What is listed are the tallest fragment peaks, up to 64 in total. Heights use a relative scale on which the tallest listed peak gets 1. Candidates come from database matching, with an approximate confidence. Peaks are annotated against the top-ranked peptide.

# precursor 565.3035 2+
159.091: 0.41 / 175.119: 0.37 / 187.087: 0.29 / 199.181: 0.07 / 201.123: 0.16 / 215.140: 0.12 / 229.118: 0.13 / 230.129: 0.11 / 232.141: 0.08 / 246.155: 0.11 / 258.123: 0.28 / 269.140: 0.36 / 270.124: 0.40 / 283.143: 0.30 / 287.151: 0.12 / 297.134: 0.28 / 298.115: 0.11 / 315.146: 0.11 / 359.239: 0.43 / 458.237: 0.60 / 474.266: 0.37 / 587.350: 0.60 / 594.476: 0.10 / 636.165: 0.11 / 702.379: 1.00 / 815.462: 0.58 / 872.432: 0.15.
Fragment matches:
175.119 y1 +R
246.155 y2 +A
359.239 y3 +I
474.266 y4 +D
587.350 y5 +L
702.379 y6 +D
815.462 y7 +L
315.146 b2 +QW
297.134 b2-H2O
298.115 b2-NH3
287.151 a2
201.123 int(LD-CO)
229.118 int(LD)
159.091 imm(W)
Proposed sequence: QWLDLDIAR
Match confidence: firm, 99%
Molecular formula: C51H80N14O15; Explained intensity: 62%; Bond coverage: 7 of 8; Protein match: Transmembrane protein (THAPSDRAFT_23304, B8C4M7); Residues: 132-140; Neutral mass: 1128.592 Da; Order taken from the database: Q1-W2

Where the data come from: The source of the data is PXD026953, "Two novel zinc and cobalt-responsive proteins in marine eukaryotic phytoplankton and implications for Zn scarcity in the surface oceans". Experimental condition: organism: Thalassiosira pseudonana; strain: CCMP1335; material: whole cells; treatment: cobalt added (no zinc); time: log phase; medium: EDTA-buffered trace metal seawater medium. The digesting enzyme was trypsin. These spectra were measured on Q Exactive.